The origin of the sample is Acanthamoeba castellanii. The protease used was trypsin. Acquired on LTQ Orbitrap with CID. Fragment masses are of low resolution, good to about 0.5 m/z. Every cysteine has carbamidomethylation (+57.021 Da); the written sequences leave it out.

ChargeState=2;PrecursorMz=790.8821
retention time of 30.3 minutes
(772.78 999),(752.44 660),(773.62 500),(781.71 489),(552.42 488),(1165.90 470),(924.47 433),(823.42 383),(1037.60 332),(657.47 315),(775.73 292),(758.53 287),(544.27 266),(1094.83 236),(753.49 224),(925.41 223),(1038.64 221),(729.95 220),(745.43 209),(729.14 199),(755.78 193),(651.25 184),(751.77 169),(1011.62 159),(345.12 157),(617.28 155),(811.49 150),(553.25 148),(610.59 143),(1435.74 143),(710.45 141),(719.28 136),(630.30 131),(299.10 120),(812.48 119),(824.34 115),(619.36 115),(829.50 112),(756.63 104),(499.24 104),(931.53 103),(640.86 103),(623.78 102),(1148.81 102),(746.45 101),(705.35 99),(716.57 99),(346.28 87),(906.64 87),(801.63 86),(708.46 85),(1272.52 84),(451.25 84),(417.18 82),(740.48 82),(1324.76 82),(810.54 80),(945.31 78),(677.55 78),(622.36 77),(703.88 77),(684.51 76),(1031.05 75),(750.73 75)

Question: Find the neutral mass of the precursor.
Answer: First m/z − 1.00728, then × 2: 1579.750 Da.

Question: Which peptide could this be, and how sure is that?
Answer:
  ADASAQLTATVTCGSK (confidence 99%)

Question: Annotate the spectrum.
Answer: 345.12 b4+, 451.25 y4+, 544.27 b6+, 552.42 y5+, 553.25 y5+ 13C, 651.25 y6+, 657.47 b7+, 740.48 b8-H2O+, 752.44 y7+, 753.49 y7+ 13C, 755.78 y15++, 758.53 b8+, 781.71 prec-H2O++, 811.49 b9-H2O+, 823.42 y8+, 824.34 y8+ 13C, 829.50 b9+, 924.47 y9+, 925.41 y9+ 13C, 1011.62 b11-H2O+, 1037.60 y10+, 1038.64 y10+ 13C, 1165.90 y11+, 1272.52 b13-H2O+

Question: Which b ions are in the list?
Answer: b4, b6, b7, b8 and b9.

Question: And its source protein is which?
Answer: Uncharacterized protein (ACA1_190910, L8GF27), residues 62 to 77.

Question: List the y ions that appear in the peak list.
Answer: y4, y5, y6, y7, y8, y9, y10, y11 and y15.

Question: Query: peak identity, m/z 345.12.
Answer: Peak at m/z 345.12, assigned b4+: the first 4 residues (ADAS), charge 1+.